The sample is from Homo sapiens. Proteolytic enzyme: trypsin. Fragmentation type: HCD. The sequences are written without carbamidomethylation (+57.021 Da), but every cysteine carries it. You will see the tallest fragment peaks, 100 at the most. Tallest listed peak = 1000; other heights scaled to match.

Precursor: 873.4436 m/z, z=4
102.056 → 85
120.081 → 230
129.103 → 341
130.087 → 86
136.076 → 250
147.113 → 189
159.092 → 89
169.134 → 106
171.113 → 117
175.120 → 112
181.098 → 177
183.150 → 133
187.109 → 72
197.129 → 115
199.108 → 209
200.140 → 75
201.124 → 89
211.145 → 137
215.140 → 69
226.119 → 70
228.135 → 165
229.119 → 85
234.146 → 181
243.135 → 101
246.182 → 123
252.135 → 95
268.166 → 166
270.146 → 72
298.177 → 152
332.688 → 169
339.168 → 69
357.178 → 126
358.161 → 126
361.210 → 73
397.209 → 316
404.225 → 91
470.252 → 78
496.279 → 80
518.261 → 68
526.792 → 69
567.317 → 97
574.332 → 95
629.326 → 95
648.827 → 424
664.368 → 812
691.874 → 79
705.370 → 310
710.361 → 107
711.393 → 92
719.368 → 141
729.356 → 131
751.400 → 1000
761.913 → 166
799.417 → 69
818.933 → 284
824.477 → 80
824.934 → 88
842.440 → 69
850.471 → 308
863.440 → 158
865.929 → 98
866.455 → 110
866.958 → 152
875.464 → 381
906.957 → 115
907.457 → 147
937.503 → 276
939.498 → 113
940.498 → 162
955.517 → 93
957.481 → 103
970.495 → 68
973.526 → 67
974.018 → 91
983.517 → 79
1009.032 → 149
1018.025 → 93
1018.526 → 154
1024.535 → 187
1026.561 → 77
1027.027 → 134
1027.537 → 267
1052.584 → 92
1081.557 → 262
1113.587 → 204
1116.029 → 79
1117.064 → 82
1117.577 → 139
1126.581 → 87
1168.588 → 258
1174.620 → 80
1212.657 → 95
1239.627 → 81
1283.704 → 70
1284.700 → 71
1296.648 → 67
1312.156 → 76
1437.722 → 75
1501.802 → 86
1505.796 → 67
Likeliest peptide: DKNNKEPIIEDILNLESSPTASGSSVSPGLYSK at M+1
ID confidence: strong
PTMs: none; Explained intensity: 70%; Cleavages seen: 21 of 32; Taxon: Homo sapiens; Measured neutral mass: 3489.745 Da (M+1 peak); Residues the ladder does not order: D1-E6, P7-I8, E10-D11, L15-S17, P19-T20, G29-L30
Fragment annotation: 102.056 E immonium; 129.103 y1-H2O; 130.087 y1-NH3; 136.076 Y immonium; 147.113 y1; 171.113 int GL; 183.150 int PI-CO; 187.109 int SV; 199.108 y3(2+); 200.140 int LN-CO; 201.124 int DI-CO; 211.145 int PI; 215.140 int IE-CO; 226.119 b2-H2O; 228.135 int LN; 229.119 int DI; 234.146 y2; 243.135 int IE; 252.135 int PTA-H2O; 268.166 int PGL; 270.146 int PTA; 332.688 y6(2+); 339.168 int NLE-H2O; 357.178 int NLE; 358.161 int IED; 397.209 y3; 470.252 b8(2+); 518.261 int PGLYS; 526.792 b9(2+); 567.317 y5; 648.827 b11(2+); 664.368 y6; 705.370 b12(2+); 710.361 y15-H2O(2+); 719.368 y15(2+); 729.356 b6; 751.400 y7; 761.913 b13(2+); 818.933 b14(2+); 850.471 y8; 866.958 b15-NH3(2+); 937.503 y9; 939.498 b8; 940.498 b8 13C; 983.517 b17(2+); 1018.025 b18-H2O(2+); 1018.526 b18-NH3(2+); 1024.535 y10; 1027.027 b18(2+); 1027.537 b18(2+) 13C; 1052.584 b9; 1081.557 y11; 1117.577 b20-NH3(2+); 1168.588 y12; 1239.627 y13; 1296.648 b11; 1312.156 b25-NH3(2+); 1437.722 y15; 1505.796 b13-NH3